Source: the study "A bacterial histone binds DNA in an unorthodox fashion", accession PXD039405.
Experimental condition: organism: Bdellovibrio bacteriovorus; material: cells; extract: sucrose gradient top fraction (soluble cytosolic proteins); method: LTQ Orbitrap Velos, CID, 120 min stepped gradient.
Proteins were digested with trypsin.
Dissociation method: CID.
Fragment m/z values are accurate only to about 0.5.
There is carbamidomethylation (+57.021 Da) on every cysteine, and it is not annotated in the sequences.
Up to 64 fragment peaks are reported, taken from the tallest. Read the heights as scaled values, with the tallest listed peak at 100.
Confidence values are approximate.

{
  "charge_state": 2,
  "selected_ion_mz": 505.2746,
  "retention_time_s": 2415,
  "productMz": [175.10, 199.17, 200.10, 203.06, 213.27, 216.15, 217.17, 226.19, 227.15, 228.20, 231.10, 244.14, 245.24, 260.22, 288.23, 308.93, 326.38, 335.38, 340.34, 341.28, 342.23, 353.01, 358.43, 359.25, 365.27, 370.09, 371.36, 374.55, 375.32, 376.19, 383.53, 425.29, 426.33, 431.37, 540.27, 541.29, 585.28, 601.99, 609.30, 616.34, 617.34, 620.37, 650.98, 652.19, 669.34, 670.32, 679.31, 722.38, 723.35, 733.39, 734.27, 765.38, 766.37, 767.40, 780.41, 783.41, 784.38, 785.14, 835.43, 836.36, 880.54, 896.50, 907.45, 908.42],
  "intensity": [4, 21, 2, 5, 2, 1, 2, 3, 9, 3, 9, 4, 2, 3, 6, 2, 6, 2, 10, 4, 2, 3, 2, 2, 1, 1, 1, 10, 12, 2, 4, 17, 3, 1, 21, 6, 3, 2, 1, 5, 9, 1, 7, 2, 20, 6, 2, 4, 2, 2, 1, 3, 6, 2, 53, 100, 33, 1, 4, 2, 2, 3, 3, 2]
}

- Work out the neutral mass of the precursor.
  1008.535 Da, calculated as (m/z − 1.00728) × 2.

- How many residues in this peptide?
  Length: 8 residues.

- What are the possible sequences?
  LINEDHIR (prob. 99%)

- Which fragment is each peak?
  y6 at 783.41, y6 iso1 at 784.38, y4 at 540.27, a2 at 199.17, y5 at 669.34, y3 at 425.29, b2 at 227.15, y2 at 288.23, y4 iso1 at 541.29, y6-NH3 at 766.37, y5 iso1 at 670.32, b6 at 722.38, b7 at 835.43, b3 at 341.28, y1 at 175.10, b5 at 585.28, y7 at 896.50, y6-H2O at 765.38, y3 iso1 at 426.33, y5²⁺ at 335.38, b6 iso1 at 723.35, b7 iso1 at 836.36, y6-NH3 iso1 at 767.40